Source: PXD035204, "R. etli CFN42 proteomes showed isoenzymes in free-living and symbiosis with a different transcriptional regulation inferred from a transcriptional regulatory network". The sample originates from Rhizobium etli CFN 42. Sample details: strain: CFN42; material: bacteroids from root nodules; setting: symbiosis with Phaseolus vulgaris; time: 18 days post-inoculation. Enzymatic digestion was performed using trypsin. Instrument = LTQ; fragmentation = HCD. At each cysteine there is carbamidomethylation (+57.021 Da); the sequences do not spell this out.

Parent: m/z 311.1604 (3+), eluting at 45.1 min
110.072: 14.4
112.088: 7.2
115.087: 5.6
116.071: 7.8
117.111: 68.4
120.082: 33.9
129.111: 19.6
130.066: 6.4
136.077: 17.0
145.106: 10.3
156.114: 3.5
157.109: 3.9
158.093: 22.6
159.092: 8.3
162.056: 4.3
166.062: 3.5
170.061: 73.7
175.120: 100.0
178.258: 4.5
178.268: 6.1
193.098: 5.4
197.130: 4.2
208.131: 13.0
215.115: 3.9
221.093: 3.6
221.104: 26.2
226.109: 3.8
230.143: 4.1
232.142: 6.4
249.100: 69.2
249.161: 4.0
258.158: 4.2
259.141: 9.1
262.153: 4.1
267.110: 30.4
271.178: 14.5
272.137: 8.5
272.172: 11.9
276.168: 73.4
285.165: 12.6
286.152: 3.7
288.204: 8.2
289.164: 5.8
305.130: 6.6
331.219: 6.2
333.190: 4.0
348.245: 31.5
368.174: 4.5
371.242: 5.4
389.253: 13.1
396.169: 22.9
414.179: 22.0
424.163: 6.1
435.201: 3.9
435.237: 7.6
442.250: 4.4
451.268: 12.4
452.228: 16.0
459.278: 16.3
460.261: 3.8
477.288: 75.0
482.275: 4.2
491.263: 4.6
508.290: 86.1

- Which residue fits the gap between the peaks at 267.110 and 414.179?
  For a gap of 147.069, the match is phenylalanine (F), with residue mass 147.068.

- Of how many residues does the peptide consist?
  It contains 7 residues.

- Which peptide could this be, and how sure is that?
  EHFELTR
Probability: 0.98
Not ruled out: none close

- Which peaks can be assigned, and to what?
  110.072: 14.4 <immonium H>
112.088: 7.2 <immonium R-NH3>
115.087: 5.6 <unknown>
116.071: 7.8 <unknown>
117.111: 68.4 <unknown>
120.082: 33.9 <immonium F>
129.111: 19.6 <unknown>
130.066: 6.4 <unknown>
136.077: 17.0 <unknown>
145.106: 10.3 <unknown>
156.114: 3.5 <unknown>
157.109: 3.9 <y1-H2O>
158.093: 22.6 <y1-NH3>
159.092: 8.3 <unknown>
162.056: 4.3 <unknown>
166.062: 3.5 <unknown>
170.061: 73.7 <unknown>
175.120: 100.0 <y1>
178.258: 4.5 <unknown>
178.268: 6.1 <unknown>
193.098: 5.4 <unknown>
197.130: 4.2 <unknown>
208.131: 13.0 <unknown>
215.115: 3.9 <unknown>
221.093: 3.6 <unknown>
221.104: 26.2 <unknown>
226.109: 3.8 <unknown>
230.143: 4.1 <unknown>
232.142: 6.4 <unknown>
249.100: 69.2 <b2-H2O>
249.161: 4.0 <unknown>
258.158: 4.2 <y2-H2O>
259.141: 9.1 <y2-NH3>
262.153: 4.1 <unknown>
267.110: 30.4 <b2>
271.178: 14.5 <unknown>
272.137: 8.5 <unknown>
272.172: 11.9 <unknown>
276.168: 73.4 <y2>
285.165: 12.6 <unknown>
286.152: 3.7 <unknown>
288.204: 8.2 <unknown>
289.164: 5.8 <unknown>
305.130: 6.6 <unknown>
331.219: 6.2 <unknown>
333.190: 4.0 <y5++>
348.245: 31.5 <unknown>
368.174: 4.5 <unknown>
371.242: 5.4 <y3-H2O>
389.253: 13.1 <y3>
396.169: 22.9 <b3-H2O>
414.179: 22.0 <b3>
424.163: 6.1 <unknown>
435.201: 3.9 <unknown>
435.237: 7.6 <unknown>
442.250: 4.4 <unknown>
451.268: 12.4 <unknown>
452.228: 16.0 <unknown>
459.278: 16.3 <unknown>
460.261: 3.8 <unknown>
477.288: 75.0 <unknown>
482.275: 4.2 <unknown>
491.263: 4.6 <unknown>
508.290: 86.1 <unknown>